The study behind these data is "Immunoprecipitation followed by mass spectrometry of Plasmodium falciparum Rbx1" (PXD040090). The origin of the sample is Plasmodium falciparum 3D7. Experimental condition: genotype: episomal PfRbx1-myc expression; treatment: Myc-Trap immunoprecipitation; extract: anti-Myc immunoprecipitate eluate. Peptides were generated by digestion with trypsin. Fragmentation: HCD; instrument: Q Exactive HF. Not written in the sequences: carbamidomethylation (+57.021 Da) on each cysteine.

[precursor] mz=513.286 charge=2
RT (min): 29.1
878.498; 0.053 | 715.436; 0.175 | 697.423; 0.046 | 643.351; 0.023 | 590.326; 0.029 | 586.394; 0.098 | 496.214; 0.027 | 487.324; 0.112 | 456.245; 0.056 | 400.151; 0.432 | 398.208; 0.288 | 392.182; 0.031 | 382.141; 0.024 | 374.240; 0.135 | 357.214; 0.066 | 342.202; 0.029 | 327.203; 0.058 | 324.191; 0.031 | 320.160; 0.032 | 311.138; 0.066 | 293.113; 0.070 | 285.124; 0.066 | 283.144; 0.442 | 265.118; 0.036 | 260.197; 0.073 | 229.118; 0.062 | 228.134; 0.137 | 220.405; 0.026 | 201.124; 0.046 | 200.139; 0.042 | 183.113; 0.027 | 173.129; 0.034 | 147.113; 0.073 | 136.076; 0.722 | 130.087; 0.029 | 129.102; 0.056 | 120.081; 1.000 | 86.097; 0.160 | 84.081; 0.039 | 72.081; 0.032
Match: FYEVLNLK
Match probability: 99%
Modified residues: none; Molecular formula: C50H76N10O13; Monoisotopic mass: 1024.5593 Da; Intensity explained: 80%; From protein: HSP40, subfamily A (PF3D7_1437900, Q8IL88); Taxon: Plasmodium falciparum; Observed mass: 1024.557 Da; Order taken from the database: none
Ions assigned: Imm-F = 120.081 | Imm-Y = 136.076 | a2 = 283.144 | y6 = 715.436 | Imm-L/I = 86.097 | LN internal = 228.134 | y3 = 374.240 | y4 = 487.324 | y5 = 586.394 | y1 = 147.113 | y2 = 260.197 | YE internal = 293.113 | y3-NH3 = 357.214 | b2 = 311.138 | EV internal = 229.118 | VLN internal = 327.203 | EVLN internal = 456.245 | y1-H2O = 129.102 | y7 = 878.498 | y6-H2O = 697.423 | EV-CO internal = 201.124 | LN-CO internal = 200.139 | Imm-K-NH3 = 84.081 | YE-CO internal = 265.118 | Imm-V = 72.081 | YEV internal = 392.182 | EVL-H2O internal = 324.191 | y1-NH3 = 130.087 | EVL internal = 342.202